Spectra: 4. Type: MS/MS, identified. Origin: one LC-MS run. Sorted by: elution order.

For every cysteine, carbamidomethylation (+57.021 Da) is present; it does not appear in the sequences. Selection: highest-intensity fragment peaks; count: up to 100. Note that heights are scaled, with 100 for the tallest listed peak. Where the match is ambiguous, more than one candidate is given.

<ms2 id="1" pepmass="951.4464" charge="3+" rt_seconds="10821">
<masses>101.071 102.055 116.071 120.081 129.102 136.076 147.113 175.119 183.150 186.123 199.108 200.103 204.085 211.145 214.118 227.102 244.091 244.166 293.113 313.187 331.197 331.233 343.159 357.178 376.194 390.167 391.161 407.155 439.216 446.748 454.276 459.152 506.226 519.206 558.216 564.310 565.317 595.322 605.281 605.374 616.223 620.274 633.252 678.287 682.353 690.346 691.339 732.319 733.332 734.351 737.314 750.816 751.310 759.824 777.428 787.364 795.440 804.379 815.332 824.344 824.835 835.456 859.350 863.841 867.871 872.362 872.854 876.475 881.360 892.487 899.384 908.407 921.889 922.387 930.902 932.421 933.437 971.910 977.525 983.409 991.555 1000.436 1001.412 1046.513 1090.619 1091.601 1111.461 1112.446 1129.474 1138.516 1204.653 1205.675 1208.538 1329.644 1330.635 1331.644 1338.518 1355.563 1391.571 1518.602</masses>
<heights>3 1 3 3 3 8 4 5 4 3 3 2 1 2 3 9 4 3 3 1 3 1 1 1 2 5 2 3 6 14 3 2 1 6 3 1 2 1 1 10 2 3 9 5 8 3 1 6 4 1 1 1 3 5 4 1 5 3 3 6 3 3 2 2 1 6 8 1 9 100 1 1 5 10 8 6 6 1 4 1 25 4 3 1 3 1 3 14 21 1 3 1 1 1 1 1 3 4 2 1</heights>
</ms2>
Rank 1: QAEEERQEEPEYENVVPISRPPEP picked at isotope +1 [0.90]
Monoisotopic mass: 2850.3308 Da; Bond coverage: 14 of 23; Protein: Scavenger receptor class F member 1 (SCARF1, Q14162)
What each peak is: y(1) = 116.071 | y(4) = 439.216 | y(5) = 595.322 | y(6) = 682.353 | y(7) = 795.440 | y(8) = 892.487 | y(8)^2 = 446.748 | y(9) = 991.555 | y(10) = 1090.619 | y(11) = 1204.653 | b(2) = 200.103 | b(8) = 1000.436 | b(9) = 1129.474 | b(11) = 1355.563 | b(11)^2 = 678.287 | b(12)^2 = 759.824 | b(13)^2 = 824.344 | b(14)^2 = 881.360 | b(15)^2 = 930.902 | y(2)-H2O = 227.102 | y(7)-H2O = 777.428 | y(18)-NH3^2 = 1046.513 | b(8)-NH3 = 983.409 | b(9)-H2O = 1111.461 | b(9)-NH3 = 1112.446 | b(10)-H2O = 1208.538 | b(12)-H2O^2 = 750.816 | b(12)-NH3^2 = 751.310 | b(13)-H2O^2 = 815.332 | b(14)-H2O^2 = 872.362 | b(14)-NH3^2 = 872.854 | b(15)-H2O^2 = 921.889 | b(15)-NH3^2 = 922.387 | b(16)-NH3^2 = 971.910 | a(1) = 101.071 | internal-PI-CO = 183.150 | internal-NV-CO = 186.123 | internal-PI = 211.145 | internal-NV = 214.118 | internal-EN = 244.091 | internal-EY = 293.113 | internal-NVV = 313.187 | internal-ENV = 343.159 | internal-PEY = 390.167 | internal-YEN = 407.155 | internal-PISR = 454.276 | internal-YENV = 506.226 | internal-EPEY = 519.206 | internal-PEYEN = 633.252 | internal-PEYENV = 732.319 | Imm-E = 102.055 | Imm-Y = 136.076

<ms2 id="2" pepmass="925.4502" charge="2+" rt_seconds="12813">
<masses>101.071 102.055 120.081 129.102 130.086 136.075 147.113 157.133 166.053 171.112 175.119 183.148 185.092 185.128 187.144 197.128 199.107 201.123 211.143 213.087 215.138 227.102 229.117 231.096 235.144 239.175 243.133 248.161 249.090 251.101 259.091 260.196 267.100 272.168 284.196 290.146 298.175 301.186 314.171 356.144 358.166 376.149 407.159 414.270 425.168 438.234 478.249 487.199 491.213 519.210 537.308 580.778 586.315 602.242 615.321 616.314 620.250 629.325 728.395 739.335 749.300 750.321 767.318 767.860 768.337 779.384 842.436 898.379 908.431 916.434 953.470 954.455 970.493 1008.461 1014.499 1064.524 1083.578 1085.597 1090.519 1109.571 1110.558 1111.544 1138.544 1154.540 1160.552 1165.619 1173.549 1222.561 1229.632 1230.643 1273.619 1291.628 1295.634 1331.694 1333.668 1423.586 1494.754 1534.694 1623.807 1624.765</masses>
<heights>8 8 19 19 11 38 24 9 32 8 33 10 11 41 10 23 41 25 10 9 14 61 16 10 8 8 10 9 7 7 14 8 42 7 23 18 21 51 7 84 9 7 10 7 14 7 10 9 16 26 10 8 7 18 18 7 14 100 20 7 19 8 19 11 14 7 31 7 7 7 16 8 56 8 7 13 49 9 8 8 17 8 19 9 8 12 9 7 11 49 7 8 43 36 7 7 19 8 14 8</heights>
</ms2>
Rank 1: PEEYTFIQNVPLEDR [0.99]
Monoisotopic mass: 1848.8894 Da; Precursor error: -1.9 ppm; Bond coverage: 11 of 14; Protein: Heterogeneous nuclear ribonucleoprotein U (HNRNPU, Q00839)
What each peak is: y(1) = 175.119 | y(2) = 290.146 | y(5) = 629.325 | y(6) = 728.395 | y(7) = 842.436 | y(8) = 970.493 | y(9) = 1083.578 | y(10) = 1230.643 | y(11) = 1331.694 | y(12) = 1494.754 | y(13) = 1623.807 | b(2) = 227.102 | b(3) = 356.144 | b(4) = 519.210 | b(5) = 620.250 | b(6) = 767.318 | b(8) = 1008.461 | y(8)-NH3 = 953.470 | b(5)-H2O = 602.242 | a(2) = 199.107 | a(4) = 491.213 | internal-PL-CO = 183.148 | internal-VP = 197.128 | internal-PL = 211.143 | internal-LE-CO = 215.138 | internal-EE-CO = 231.096 | internal-LE = 243.133 | internal-EE = 259.091 | Imm-Q = 101.071 | Imm-E = 102.055 | Imm-F = 120.081 | Imm-Y = 136.075

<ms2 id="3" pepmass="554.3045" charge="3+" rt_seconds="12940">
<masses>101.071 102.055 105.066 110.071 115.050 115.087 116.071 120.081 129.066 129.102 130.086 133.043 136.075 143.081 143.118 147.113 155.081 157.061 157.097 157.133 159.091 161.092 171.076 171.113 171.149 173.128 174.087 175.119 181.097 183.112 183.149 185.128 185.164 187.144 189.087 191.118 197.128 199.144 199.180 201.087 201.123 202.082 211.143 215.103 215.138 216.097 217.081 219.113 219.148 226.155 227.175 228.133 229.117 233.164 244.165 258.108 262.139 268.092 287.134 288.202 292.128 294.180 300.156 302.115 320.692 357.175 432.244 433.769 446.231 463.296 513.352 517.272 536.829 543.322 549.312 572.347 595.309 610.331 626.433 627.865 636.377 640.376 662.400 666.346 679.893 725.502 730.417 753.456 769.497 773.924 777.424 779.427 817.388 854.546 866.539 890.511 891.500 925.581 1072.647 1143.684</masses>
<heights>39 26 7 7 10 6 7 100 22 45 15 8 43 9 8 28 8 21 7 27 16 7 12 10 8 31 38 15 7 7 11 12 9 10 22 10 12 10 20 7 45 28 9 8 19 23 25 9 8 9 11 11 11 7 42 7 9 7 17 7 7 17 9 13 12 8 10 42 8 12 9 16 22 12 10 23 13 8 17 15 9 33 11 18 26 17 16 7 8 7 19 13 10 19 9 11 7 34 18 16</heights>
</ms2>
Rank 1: NSTSQAFAEVLRLPK [0.99]
Monoisotopic mass: 1659.8944 Da; Precursor error: -1.7 ppm; Bond coverage: 12 of 14; Protein: GTP-binding protein 8 (GTPBP8, Q8N3Z3)
What each peak is: y(1) = 147.113 | y(2) = 244.165 | y(4) = 513.352 | y(5) = 626.433 | y(6) = 725.502 | y(7) = 854.546 | y(8) = 925.581 | y(8)^2 = 463.296 | y(9) = 1072.647 | y(9)^2 = 536.829 | y(10) = 1143.684 | y(10)^2 = 572.347 | y(11)^2 = 636.377 | y(12)^2 = 679.893 | y(13)^2 = 730.417 | b(2) = 202.082 | y(1)-H2O = 129.102 | y(1)-NH3 = 130.086 | y(2)-H2O = 226.155 | y(11)-NH3^2 = 627.865 | a(2) = 174.087 | internal-SQA = 287.134 | internal-AEV = 300.156 | Imm-Q = 101.071 | Imm-E = 102.055 | Imm-F = 120.081

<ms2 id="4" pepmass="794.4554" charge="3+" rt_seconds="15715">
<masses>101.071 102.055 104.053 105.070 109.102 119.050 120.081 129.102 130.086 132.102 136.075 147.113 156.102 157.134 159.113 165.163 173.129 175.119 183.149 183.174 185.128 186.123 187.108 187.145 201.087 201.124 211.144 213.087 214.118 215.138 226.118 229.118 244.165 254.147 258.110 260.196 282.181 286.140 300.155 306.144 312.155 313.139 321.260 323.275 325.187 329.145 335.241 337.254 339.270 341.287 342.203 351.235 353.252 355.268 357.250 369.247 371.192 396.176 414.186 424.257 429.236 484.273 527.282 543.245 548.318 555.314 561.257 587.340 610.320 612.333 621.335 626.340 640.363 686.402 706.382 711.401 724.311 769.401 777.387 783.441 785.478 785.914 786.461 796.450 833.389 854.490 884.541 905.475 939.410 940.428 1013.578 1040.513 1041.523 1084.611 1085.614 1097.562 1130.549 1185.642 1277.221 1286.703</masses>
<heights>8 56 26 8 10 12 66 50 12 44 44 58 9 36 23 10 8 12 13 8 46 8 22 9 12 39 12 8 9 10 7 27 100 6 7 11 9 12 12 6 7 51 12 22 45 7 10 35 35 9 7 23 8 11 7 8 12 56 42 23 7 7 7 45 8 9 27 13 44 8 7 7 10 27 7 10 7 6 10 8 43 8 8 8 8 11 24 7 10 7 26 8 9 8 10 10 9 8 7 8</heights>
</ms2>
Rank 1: ALLDAAGVASLLTTAEVVVTEIPK [0.99]
Monoisotopic mass: 2380.3465 Da; Precursor error: -0.9 ppm; Bond coverage: 15 of 23; Protein: 60 kDa heat shock protein, mitochondrial (HSPD1, P10809)
What each peak is: y(1) = 147.113 | y(2) = 244.165 | y(3) = 357.250 | y(5) = 587.340 | y(6) = 686.402 | y(7) = 785.478 | y(8) = 884.541 | y(9) = 1013.578 | y(10) = 1084.611 | y(12) = 1286.703 | b(2) = 185.128 | b(5) = 484.273 | b(6) = 555.314 | b(7) = 612.333 | b(8) = 711.401 | y(1)-H2O = 129.102 | y(1)-NH3 = 130.086 | a(2) = 157.134 | internal-DAA = 258.110 | internal-LDA = 300.155 | internal-LLD = 342.203 | internal-LDAA = 371.192 | internal-VVTE = 429.236 | Imm-E = 102.055 | y(10) M+1 = 1085.614

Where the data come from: Sample origin: Homo sapiens. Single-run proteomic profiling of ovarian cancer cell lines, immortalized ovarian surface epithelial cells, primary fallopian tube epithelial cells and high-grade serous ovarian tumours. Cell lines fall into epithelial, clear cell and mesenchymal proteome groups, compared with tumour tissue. Conditions of this sample: material: cell line; strain: TYKNUCP. The spectra were recorded with HCD fragmentation.